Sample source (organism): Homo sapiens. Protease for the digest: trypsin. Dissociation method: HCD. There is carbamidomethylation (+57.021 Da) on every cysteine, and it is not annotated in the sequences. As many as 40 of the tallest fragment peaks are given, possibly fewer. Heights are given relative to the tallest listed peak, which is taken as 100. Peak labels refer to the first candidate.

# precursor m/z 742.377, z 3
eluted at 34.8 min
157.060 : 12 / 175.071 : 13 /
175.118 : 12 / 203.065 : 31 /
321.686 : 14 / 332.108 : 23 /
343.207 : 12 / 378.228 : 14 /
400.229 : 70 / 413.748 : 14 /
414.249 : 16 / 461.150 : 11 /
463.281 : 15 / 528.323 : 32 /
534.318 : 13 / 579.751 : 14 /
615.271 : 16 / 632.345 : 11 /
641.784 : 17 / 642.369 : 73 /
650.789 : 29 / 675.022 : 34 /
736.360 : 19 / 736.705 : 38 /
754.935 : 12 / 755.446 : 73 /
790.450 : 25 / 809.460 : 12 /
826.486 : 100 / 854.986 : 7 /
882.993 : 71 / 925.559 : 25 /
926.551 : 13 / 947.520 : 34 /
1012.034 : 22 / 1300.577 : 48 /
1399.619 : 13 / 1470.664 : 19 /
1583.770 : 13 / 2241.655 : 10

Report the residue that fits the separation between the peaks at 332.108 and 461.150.
Difference 129.042, in line with glutamate (E) (residue mass 129.043).

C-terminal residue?
Residue: arginine (R).

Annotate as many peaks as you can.
175.118 = y1, 343.207 = y3, 400.229 = y4, 528.323 = y5, 642.369 = y6, 321.686 = y6²⁺, 755.446 = y7, 378.228 = y7²⁺, 826.486 = y8, 413.748 = y8²⁺, 925.559 = y9, 463.281 = y9²⁺, 534.318 = y11²⁺, 754.935 = y15²⁺, 790.450 = y16²⁺, 882.993 = y18²⁺, 947.520 = y19²⁺, 1012.034 = y20²⁺, 675.022 = y20³⁺, 203.065 = b2, 332.108 = b3, 461.150 = b4, 579.751 = b11²⁺, 615.271 = b12²⁺, 1300.577 = b13, 650.789 = b13²⁺, 1470.664 = b15, 1583.770 = b16, 809.460 = y8-NH3, 641.784 = b13-H2O²⁺, 175.071 = a2, 736.705 = precursor-NH3³⁺

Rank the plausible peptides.
#1 SDEEGQALRGDAAVALNKGPAR	almost certain, 99%